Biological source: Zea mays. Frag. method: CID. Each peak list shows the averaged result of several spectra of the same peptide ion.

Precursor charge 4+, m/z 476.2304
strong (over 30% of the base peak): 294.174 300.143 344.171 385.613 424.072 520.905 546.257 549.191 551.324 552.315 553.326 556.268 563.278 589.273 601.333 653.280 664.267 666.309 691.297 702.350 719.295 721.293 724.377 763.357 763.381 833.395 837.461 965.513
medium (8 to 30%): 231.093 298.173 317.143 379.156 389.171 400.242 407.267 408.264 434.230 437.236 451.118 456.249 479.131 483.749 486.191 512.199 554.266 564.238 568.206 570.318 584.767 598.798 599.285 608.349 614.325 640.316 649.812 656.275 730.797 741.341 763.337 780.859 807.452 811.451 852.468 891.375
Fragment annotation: [(294.174, "y2"), (407.267, "y3"), (601.333, "y5"), (965.513, "y9"), (563.278, "y10++"), (598.798, "y11++"), (231.093, "b2"), (344.171, "b3"), (640.316, "y12-H2O++")]
Best hit: TEITC(+57.02)TAC(+57.02)GGHLGHIFK, firm, 99%
Molecular formula: C81H128N24O25S2 | Cleavages seen: 8 of 16